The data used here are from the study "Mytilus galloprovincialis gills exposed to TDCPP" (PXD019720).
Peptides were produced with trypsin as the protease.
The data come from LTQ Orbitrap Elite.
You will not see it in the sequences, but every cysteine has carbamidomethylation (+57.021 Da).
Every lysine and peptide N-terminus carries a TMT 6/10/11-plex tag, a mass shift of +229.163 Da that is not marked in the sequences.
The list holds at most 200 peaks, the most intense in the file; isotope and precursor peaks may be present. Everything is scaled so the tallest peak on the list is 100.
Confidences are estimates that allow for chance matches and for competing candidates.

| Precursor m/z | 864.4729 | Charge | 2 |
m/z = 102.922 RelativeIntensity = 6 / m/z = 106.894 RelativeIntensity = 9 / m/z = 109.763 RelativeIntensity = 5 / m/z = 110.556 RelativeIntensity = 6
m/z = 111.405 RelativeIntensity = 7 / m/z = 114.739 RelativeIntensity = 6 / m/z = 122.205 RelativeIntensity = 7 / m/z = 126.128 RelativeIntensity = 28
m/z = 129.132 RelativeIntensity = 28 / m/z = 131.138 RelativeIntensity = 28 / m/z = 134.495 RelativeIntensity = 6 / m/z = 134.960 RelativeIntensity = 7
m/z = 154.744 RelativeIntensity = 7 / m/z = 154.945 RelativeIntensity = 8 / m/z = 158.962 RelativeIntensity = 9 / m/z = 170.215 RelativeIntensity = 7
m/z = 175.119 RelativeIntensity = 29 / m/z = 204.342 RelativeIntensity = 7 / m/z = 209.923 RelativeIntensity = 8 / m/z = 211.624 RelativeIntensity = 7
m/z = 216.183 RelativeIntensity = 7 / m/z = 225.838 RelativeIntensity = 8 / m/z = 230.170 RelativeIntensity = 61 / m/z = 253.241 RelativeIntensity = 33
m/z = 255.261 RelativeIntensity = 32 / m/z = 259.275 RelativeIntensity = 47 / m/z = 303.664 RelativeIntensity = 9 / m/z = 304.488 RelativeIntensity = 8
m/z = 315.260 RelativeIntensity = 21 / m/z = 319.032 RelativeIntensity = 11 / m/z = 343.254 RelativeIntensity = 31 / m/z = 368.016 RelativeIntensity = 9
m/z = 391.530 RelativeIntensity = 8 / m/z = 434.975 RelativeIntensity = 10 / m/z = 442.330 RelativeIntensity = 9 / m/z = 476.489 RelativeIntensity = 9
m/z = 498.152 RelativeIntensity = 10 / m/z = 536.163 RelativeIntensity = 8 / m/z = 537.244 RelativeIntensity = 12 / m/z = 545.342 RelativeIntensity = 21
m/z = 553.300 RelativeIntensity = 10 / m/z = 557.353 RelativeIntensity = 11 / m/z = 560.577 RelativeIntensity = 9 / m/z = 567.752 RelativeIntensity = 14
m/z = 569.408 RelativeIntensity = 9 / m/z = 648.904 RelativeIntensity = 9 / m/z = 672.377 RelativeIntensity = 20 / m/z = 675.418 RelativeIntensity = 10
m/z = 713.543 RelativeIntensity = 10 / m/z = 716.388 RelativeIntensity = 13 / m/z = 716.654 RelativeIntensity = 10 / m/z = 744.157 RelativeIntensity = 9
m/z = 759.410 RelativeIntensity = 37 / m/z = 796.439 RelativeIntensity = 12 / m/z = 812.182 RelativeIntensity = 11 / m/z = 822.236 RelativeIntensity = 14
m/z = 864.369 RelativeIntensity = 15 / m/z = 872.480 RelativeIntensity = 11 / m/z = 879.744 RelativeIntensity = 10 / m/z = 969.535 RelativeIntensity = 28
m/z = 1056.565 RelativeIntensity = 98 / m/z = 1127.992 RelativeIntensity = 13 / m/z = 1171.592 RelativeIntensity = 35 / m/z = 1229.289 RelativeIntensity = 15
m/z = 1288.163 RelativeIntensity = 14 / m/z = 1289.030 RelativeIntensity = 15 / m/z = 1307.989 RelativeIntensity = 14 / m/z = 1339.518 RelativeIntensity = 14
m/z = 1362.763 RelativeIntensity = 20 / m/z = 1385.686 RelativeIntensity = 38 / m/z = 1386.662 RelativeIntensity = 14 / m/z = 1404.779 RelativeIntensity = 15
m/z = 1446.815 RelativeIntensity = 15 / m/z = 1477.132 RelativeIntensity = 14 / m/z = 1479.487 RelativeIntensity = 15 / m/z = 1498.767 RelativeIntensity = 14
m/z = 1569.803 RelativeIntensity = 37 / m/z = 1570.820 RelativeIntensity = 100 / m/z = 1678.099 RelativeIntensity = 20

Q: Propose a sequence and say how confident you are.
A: IVDDSPPTEGVTLR [confident]

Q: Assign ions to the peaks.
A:
126.128: tag reporter
129.132: tag reporter
131.138: tag reporter
175.119: y1
230.170: whole tag
315.260: a1
343.254: b1
442.330: b2
545.342: y5
557.353: b3
672.377: b4
759.410: b5
872.480: y8
969.535: y9
1056.565: y10
1171.592: y11
1385.686: y13